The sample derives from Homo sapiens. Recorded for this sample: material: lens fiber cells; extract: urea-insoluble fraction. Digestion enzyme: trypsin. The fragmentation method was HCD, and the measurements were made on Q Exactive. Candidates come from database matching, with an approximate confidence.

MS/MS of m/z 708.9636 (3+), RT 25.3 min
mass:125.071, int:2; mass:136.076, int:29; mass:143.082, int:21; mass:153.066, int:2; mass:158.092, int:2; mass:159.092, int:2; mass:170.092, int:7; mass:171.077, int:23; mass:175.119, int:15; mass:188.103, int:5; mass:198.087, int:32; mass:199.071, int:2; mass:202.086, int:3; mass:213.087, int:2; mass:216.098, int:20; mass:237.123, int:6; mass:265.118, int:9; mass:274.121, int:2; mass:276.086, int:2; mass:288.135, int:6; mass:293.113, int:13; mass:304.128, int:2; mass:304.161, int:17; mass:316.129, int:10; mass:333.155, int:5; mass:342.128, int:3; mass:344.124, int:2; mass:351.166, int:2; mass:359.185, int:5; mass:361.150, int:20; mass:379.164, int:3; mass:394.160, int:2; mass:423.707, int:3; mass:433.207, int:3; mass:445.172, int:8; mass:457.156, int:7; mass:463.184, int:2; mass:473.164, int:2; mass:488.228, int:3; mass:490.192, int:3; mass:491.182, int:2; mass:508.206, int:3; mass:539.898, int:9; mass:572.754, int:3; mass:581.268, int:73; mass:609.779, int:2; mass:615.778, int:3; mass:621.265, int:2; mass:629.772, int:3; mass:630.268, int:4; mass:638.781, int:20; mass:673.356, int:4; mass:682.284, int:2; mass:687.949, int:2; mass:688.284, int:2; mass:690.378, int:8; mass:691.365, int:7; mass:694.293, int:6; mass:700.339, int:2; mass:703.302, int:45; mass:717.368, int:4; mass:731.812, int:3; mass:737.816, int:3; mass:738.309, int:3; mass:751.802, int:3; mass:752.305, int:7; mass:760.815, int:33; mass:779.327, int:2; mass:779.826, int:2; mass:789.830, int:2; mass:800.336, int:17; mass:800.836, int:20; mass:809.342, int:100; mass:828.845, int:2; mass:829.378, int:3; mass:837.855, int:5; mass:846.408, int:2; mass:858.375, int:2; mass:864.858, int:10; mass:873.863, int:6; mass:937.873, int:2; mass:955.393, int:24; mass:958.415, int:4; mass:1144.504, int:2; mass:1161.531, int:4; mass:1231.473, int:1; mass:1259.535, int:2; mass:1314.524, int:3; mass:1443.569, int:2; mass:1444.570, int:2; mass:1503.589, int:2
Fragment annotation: y1 +R at 175.12, y2 +E at 304.16, y3 +E at 433.21, y5 +QR at 717.37, y5^2 at 359.19, y6 +E at 846.41, y6^2 at 423.71, y7^2 +E at 488.23, y8 +W at 1161.53, y8^2 at 581.27, y9^2 +D at 638.78, y10^2 +E at 703.30, y11^2 +D at 760.82, y12^2 +P at 809.34, y13^2 +E at 873.86, y14^2 +Y at 955.39, b2 +(cam)-GT at 216.10, b3 +Y at 379.16, b4 +E at 508.21, y1-17 at 158.09, y5-17 at 700.34, y6-17 at 829.38, y7-17 at 958.42, y8-17 at 1144.50, y8-17^2 at 572.75, y9-17 at 1259.54, y9-18^2 at 629.77, y9-17^2 at 630.27, y10-18^2 at 694.29, y11-17 at 1503.59, y11-17^2 at 752.31, y12-18^2 at 800.34, y12-17^2 at 800.84, y13-18^2 at 864.86, b2-18 at 198.09, b3-18 at 361.15, b4-18 at 490.19, a2 at 188.10, a3 at 351.17, internal PD at 213.09, internal TY-28 at 237.12, internal TY at 265.12, internal WE-28 at 288.14, internal YE at 293.11, internal WE at 316.13, internal EPD at 342.13, internal TYE at 394.16, internal WEE at 445.17, internal PDED at 457.16, imm. Y at 136.08, imm. W at 159.09
Best candidate: (cam)-GTYEPDEDWEEQREER
Probability correct: 0.75